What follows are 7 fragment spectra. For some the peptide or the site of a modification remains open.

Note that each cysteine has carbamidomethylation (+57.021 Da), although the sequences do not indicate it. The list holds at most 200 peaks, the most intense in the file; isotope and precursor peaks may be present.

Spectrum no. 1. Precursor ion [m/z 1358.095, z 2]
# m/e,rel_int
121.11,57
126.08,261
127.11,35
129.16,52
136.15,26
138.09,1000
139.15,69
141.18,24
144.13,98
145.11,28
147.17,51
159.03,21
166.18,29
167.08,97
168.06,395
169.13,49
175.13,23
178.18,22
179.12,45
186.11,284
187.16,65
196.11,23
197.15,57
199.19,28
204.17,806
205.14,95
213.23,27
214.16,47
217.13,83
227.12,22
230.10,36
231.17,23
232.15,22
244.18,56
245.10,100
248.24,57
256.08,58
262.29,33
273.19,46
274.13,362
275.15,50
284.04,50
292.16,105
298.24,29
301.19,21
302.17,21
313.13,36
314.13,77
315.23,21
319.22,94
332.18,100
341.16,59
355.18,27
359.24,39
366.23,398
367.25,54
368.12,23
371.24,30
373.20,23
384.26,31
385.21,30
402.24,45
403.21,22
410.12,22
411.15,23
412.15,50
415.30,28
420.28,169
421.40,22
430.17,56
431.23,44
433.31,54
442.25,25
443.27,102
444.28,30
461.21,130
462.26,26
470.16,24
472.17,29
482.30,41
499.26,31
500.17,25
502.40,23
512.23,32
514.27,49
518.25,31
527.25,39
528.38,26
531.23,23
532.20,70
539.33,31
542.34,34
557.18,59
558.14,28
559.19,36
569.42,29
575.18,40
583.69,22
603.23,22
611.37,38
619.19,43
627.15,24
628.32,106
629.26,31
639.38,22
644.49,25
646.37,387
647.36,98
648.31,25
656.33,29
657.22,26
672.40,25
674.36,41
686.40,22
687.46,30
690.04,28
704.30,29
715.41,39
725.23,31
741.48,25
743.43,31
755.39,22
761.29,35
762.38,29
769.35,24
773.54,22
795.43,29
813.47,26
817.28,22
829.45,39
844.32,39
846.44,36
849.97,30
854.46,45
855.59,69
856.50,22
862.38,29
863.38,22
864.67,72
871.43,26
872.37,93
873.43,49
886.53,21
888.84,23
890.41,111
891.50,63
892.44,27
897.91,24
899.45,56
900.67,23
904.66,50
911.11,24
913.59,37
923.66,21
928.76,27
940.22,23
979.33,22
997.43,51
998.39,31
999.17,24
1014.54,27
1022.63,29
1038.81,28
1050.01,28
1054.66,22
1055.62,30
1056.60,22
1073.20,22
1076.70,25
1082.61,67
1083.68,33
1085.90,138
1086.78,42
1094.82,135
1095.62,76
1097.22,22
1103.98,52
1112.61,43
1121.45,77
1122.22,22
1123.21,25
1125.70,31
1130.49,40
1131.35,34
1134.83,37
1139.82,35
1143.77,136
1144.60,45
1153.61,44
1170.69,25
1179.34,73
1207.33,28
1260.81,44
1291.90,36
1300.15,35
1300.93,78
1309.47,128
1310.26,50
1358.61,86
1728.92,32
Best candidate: GEGDAPFSEPGTTSTQRPSS(ph)PETATK
Confidence in the match: 85%
Not ruled out: GEGDAPFSEPGTTSTQRPS(ph)SPETATK (15%)
Formula: C109H172N31O48P; Species: Homo sapiens
Assigned peaks (first sequence): y6 646.37, y4 420.28, y21++ 1143.77, y21-H3PO4++ or y20++ 1094.82, precursor-H3PO4++ 1309.47, b9 890.41, y6-H2O 628.32, y6 isotope 647.36, y3 319.22, b9-H2O 872.37, b9 isotope 891.50, b4-H2O 341.16, y2 248.24, y9-H3PO4 899.45, b5 430.17, b3 244.18, y9 997.43, y1 147.17, b5-H2O 412.15, b9-H2O isotope 873.43, y10 1153.61, b7 674.36, b4 359.24, b6 527.25, y7-H3PO4 715.41, b8 761.29, y9 isotope 998.39, a6 499.26, y10-H3PO4 1055.62, a9 862.38, b7-H2O 656.33, y7 813.47, y10-H3PO4 isotope 1056.60, y4 isotope 421.40

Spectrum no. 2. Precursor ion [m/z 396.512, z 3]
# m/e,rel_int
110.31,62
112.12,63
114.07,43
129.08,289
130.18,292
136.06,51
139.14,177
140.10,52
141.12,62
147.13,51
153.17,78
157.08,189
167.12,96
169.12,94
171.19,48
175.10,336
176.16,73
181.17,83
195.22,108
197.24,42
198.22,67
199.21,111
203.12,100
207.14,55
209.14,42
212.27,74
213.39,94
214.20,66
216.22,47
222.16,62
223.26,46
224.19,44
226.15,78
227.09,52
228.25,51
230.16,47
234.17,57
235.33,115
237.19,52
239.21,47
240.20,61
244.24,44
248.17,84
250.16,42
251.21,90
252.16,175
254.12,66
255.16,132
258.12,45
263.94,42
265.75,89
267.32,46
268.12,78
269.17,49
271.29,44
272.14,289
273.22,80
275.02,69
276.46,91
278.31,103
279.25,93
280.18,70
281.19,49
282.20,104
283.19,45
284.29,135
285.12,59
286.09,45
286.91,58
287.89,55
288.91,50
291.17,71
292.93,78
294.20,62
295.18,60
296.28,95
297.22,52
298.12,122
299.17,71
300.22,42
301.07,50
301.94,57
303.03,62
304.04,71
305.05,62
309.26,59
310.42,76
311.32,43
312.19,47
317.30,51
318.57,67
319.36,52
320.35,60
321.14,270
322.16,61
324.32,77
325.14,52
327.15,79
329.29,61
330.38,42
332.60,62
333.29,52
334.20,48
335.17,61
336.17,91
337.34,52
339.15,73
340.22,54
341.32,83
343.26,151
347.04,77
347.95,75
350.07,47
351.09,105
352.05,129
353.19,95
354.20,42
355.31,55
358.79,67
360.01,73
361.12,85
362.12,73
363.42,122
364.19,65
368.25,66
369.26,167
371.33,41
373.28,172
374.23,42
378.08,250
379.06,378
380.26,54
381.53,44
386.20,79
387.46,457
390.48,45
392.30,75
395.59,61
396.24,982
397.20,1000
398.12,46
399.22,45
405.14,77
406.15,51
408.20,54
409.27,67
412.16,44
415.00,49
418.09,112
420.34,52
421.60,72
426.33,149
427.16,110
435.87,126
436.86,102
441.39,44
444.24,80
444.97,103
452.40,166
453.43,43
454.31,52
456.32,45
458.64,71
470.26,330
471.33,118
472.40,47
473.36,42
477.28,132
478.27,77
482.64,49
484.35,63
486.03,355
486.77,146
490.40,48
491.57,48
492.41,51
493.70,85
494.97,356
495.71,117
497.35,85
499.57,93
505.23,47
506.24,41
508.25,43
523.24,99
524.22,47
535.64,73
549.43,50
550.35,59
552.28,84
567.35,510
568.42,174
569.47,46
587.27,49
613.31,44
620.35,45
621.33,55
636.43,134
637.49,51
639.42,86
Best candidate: TTNHS(ph)PPTPR
Confidence in the match: 98%
Formula: C46H75N16O19P; Species: Homo sapiens
Assigned peaks: y5 567.35, y1 or a2 175.10, y4 470.26, y2 272.14, y1-H2O 157.08, y5 isotope 568.42, y3 373.28, y4 isotope 471.33, b2 203.12, y3 isotope 374.23

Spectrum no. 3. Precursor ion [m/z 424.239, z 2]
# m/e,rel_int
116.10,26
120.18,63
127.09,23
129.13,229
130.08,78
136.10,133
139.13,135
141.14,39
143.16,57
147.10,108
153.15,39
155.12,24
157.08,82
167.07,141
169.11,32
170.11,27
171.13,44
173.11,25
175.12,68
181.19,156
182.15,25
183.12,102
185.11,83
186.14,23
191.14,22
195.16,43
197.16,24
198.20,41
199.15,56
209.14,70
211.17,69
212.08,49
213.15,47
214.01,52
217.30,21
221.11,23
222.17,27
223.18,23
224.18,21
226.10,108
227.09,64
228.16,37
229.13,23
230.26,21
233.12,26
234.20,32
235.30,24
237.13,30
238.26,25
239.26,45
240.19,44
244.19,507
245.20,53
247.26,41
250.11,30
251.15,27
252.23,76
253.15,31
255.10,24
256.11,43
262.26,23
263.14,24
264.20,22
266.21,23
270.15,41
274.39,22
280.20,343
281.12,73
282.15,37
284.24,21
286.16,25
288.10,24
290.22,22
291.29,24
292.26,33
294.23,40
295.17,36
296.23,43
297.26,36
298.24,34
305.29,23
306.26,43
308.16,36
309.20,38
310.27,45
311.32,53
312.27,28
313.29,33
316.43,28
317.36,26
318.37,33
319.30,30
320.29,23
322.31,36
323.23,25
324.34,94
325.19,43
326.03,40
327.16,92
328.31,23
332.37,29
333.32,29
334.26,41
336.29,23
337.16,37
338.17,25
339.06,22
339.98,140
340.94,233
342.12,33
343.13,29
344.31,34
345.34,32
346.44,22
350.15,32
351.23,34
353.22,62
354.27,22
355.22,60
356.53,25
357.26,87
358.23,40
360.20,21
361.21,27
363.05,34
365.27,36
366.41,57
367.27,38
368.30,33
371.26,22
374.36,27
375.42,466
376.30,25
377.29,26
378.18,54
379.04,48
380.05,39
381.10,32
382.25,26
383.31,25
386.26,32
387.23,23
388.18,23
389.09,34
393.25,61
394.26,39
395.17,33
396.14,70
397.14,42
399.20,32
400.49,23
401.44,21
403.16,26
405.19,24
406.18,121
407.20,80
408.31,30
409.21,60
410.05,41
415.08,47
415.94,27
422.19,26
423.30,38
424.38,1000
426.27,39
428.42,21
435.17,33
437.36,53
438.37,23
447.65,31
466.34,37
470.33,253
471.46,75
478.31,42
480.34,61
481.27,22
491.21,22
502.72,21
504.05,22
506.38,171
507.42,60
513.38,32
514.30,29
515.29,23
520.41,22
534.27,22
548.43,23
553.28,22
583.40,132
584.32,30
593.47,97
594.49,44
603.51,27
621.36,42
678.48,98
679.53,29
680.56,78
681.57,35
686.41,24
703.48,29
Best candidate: S(ph)PILLPK
Confidence in the match: 99%
Formula: C37H67N8O12P; Species: Homo sapiens
Assigned peaks: y2 244.19, precursor-H3PO4++ 375.42, b3-H3PO4 280.20, y4 470.33, y6++ 340.94, y1-H2O 129.13, b5-H3PO4 506.38, b2-H3PO4 167.07, y5 583.40, y2-H2O 226.10, y1 147.10, y3 357.26, y6 680.56, y4 isotope 471.46, b4-H3PO4 393.25, b5-H3PO4 isotope 507.42, b3 378.18, y6 isotope 681.57, a3 350.15, y5 isotope 584.32, b4 491.21

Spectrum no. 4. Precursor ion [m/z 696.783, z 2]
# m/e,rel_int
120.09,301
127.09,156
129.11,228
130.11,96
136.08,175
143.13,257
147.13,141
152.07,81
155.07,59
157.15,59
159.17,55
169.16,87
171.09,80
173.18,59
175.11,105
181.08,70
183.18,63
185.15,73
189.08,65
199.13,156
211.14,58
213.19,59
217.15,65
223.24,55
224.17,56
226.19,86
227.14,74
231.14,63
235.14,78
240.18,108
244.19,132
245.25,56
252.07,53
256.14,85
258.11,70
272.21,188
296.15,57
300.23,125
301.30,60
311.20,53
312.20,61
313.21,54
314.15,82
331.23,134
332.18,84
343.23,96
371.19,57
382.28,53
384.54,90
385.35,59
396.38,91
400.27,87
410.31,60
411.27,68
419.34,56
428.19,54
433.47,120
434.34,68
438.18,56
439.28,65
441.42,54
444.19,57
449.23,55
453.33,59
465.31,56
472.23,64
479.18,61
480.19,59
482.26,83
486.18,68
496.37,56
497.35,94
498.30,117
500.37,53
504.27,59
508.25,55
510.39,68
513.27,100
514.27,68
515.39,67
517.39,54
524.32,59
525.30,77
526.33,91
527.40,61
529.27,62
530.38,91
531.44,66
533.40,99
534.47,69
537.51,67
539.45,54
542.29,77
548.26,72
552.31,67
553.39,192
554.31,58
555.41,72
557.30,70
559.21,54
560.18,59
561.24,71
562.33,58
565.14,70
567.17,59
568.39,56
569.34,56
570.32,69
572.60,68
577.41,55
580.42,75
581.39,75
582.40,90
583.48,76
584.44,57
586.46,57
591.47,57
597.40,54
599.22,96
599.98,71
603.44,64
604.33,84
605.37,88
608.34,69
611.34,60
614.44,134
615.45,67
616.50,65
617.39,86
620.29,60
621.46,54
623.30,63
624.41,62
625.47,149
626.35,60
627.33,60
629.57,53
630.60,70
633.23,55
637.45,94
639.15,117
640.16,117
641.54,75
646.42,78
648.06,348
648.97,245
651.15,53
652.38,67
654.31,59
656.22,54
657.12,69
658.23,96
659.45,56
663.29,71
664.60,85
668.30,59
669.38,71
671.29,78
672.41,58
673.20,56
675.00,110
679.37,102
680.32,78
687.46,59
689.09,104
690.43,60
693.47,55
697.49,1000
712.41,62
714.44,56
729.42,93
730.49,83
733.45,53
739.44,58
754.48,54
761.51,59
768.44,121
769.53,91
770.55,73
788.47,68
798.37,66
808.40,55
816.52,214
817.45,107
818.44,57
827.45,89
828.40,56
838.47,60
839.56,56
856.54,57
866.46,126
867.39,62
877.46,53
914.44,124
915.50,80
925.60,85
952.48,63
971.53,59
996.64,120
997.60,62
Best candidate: ESDFSDTLS(ph)PSK
Confidence in the match: 98%
Formula: C55H86N13O27P; Species: Homo sapiens
Assigned peaks: precursor-H3PO4++ 648.06, immonium F 120.09, y1-H2O 129.11, y8-H3PO4 816.52, b2-H2O 199.13, y1 147.13, y6-H3PO4 614.44, y3 331.23, y8 914.44, y4 498.30, y8-H3PO4 isotope 817.45, y5-H3PO4 513.27, y7-H3PO4 729.42, y7 827.45, y4-H3PO4 400.27, b3-H2O or y3-NH3 314.15, y8 isotope 915.50, b5-H2O 548.26, y6-H3PO4 isotope 615.45, b2 217.15, a2 189.08, y6 712.41, b4 479.18, y5 611.34, y7 isotope 828.40

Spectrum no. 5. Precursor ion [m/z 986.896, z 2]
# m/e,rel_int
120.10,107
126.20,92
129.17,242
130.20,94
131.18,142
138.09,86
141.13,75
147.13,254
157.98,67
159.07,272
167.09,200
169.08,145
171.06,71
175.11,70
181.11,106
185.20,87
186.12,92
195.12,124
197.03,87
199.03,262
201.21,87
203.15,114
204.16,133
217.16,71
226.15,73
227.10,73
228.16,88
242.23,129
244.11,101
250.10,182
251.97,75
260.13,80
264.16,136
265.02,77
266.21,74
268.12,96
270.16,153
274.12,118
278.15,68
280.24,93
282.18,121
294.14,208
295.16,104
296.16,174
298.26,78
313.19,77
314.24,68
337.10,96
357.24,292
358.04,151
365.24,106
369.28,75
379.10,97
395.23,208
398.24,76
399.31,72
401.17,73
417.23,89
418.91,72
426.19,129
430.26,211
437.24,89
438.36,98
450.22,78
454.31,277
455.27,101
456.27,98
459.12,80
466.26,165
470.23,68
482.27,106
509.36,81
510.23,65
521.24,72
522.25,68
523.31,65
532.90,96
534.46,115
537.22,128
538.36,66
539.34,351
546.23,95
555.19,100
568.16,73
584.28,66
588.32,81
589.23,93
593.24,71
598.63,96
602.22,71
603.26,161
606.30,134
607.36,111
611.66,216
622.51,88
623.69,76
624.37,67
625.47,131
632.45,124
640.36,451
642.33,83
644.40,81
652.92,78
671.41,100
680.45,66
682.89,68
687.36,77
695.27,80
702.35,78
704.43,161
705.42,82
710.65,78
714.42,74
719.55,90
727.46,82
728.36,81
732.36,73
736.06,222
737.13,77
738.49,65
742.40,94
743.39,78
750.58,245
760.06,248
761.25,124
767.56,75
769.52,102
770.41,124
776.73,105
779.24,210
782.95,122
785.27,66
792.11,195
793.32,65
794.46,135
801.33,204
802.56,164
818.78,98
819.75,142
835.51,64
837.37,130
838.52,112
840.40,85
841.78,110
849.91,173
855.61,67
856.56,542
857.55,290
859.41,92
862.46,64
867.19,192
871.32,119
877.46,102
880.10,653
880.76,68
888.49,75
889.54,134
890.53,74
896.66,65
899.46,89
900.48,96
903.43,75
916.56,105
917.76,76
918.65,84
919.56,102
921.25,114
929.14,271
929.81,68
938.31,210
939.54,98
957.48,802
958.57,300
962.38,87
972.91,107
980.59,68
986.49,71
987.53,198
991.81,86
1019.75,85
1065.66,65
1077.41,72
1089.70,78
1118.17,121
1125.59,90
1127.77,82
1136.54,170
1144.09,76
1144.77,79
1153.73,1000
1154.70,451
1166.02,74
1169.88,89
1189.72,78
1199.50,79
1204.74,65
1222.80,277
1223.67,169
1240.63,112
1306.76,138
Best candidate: SAES(ph)PTS(ph)PVTSETGSTFK
Confidence in the match: 95%
Formula: C76H123N19O38P2; Species: Homo sapiens
Assigned peaks: y11 1153.73, y9 957.48, y8 856.56, y11 isotope 1154.70, y6 640.36, y5 539.34, y9 isotope 958.57, b4-H3PO4 357.24, y8 isotope 857.55, b5-H3PO4 454.31, b2 159.07, y1 147.13, y14++ 760.06, y1-H2O 129.17, y3 395.23, y2 294.14, y11-NH3 1136.54, b3-H2O 270.16, a2 131.18, immonium F 120.10, y4 482.27, y7 769.52, b6-H3PO4 555.19, a3 260.13, b2-H2O 141.13

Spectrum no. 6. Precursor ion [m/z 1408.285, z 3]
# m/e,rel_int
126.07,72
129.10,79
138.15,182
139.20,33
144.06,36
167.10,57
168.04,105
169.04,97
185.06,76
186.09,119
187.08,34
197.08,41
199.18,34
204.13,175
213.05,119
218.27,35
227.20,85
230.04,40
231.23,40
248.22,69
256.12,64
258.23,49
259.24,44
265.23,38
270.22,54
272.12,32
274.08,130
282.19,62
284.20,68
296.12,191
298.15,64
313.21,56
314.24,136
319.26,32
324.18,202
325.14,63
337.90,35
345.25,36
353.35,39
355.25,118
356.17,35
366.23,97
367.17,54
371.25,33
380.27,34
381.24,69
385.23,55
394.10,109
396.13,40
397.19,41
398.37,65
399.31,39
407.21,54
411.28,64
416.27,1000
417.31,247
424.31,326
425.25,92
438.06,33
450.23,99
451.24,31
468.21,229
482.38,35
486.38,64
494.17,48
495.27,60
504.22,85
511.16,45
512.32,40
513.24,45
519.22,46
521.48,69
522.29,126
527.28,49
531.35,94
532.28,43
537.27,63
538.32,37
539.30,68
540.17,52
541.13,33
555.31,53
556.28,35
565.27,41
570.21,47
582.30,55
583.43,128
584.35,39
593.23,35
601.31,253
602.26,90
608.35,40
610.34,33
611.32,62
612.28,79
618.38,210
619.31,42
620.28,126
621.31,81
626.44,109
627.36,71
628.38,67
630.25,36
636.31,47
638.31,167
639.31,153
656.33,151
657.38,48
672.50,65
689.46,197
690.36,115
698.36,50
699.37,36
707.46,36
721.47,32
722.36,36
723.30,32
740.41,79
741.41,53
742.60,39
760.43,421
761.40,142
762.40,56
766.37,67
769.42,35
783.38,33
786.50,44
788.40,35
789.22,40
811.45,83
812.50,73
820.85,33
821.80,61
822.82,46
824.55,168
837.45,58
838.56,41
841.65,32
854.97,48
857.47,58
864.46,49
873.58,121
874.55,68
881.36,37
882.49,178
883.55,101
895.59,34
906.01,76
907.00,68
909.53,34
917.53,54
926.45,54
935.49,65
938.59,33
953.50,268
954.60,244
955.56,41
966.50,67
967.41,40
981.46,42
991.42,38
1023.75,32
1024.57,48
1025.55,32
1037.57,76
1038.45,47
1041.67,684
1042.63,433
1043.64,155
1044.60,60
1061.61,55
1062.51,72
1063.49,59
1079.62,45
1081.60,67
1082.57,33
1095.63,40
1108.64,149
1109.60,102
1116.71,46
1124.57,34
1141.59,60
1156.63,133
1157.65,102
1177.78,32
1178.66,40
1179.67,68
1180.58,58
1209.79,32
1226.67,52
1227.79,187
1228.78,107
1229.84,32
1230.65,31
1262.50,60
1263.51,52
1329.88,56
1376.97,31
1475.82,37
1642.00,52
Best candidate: none found

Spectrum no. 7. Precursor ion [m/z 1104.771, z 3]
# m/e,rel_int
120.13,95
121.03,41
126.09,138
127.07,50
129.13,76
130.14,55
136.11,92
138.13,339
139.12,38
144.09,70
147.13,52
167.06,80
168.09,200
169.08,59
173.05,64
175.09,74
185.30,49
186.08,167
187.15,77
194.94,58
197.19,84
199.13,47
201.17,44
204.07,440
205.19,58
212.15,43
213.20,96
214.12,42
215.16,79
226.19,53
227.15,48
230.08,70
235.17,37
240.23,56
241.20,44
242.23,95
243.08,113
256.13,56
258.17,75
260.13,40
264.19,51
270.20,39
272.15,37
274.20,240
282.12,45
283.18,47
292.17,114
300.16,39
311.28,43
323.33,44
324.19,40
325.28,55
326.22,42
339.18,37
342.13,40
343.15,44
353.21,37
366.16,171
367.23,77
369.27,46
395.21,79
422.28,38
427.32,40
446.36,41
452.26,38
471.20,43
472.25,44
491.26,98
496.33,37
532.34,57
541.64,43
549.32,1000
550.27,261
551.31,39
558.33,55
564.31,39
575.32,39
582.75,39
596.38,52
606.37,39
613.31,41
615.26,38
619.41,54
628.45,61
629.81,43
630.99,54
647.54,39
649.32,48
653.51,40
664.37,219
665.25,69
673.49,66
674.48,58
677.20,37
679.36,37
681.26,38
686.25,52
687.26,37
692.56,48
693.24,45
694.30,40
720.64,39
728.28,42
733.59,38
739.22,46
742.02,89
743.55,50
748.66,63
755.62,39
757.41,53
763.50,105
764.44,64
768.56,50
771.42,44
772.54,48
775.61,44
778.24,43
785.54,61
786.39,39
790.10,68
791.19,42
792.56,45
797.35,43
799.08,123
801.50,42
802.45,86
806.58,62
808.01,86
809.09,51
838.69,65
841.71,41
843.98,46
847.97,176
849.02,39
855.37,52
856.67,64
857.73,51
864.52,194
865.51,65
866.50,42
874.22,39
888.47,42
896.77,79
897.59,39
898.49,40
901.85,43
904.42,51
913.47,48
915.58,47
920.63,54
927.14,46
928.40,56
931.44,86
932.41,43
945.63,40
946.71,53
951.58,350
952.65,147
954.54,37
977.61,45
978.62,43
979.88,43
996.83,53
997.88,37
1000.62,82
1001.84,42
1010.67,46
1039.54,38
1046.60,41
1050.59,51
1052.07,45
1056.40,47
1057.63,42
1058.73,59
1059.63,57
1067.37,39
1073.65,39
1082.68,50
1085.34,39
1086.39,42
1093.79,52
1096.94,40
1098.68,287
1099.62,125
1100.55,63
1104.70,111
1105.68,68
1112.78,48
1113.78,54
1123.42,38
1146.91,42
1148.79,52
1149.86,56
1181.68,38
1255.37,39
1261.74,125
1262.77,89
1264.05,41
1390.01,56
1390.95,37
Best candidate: SAVHYDEES(ph)GS(ph)EEETLQYFSTVDPNYR
Confidence in the match: 45%
Not ruled out: SAVHYDEES(ph)GSEEET(ph)LQYFSTVDPNYR (30%); SAVHYDEESGS(ph)EEET(ph)LQYFSTVDPNYR (25%)
Species: Homo sapiens
Assigned peaks (first sequence): y4 549.32, y8 951.58, y9 1098.68, y4 isotope 550.27, y5 664.37, y7 864.52, y8 isotope 952.65, y10 1261.74, y9 isotope 1099.62, y6 763.50, immonium F 120.13, immonium Y 136.11, y10 isotope 1262.77, b13-H3PO4++ 742.02, b7 802.45, b8 931.44, b3 258.17, y5 isotope 665.25, b6 673.49, y7 isotope 865.51, y6 isotope 764.44, b5 558.33, b8 isotope 932.41

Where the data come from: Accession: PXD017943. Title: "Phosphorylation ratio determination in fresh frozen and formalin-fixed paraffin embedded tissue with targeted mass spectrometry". Taxonomy: Homo sapiens. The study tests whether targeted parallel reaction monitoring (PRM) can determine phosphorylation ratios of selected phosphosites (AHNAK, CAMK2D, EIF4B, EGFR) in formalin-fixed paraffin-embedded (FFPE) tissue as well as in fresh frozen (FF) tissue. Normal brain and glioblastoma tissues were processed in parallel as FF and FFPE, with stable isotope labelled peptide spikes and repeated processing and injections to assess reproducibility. Which instrument? Orbitrap Fusion Lumos. Expect fragment mass errors of up to 0.5 m/z.